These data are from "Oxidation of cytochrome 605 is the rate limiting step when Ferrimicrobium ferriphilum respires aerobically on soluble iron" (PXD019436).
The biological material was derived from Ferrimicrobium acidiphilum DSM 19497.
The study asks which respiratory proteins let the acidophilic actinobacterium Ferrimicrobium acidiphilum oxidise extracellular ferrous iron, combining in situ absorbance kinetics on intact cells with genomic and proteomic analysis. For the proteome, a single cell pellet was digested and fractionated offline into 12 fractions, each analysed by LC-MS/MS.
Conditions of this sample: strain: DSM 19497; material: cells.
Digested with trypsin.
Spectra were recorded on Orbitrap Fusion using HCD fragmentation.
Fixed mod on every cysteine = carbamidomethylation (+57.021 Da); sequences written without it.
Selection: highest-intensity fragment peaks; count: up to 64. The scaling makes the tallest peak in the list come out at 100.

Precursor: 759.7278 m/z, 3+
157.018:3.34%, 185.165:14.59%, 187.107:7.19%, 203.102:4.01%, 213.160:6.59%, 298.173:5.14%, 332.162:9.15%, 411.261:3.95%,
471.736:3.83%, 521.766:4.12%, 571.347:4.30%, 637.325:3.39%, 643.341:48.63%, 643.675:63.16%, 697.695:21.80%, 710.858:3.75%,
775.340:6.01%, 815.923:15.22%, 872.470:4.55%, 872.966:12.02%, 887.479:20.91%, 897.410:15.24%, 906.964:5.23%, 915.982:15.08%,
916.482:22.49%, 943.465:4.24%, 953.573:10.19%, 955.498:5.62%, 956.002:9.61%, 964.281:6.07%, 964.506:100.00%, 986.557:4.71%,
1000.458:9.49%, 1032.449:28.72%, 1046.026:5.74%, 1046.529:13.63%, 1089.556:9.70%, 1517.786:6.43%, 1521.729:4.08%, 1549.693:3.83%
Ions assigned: 571.347 is y5; 887.479 is y9; 986.557 is y10; 710.858 is y13++; 815.923 is y15++; 872.470 is y16++; 915.982 is y17++; 964.506 is y18++; 643.341 is y18+++; 1046.026 is y19++; 697.695 is y19+++; 1089.556 is y20++; 187.107 is b2; 906.964 is y17-H2O++; 955.498 is y18-H2O++; 956.002 is y18-NH3++; 332.162 is b3-H2O; 411.261 is internal PSLL; 643.675 is y18+++ M+1; 916.482 is y17++ M+1; 1046.529 is y19++ M+1
Putative peptide: VSYPSLLPHCHVSAGTPVVEK
Conf.: very high
Other candidates: n/a
Chemical formula: C102H161N27O30S | Mass error: -0.3 ppm | Backbone bonds with an ion: 10 of 20 | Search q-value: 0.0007 | Source protein: Uncharacterized protein (FEAC_08730, A0A0D8FWT2)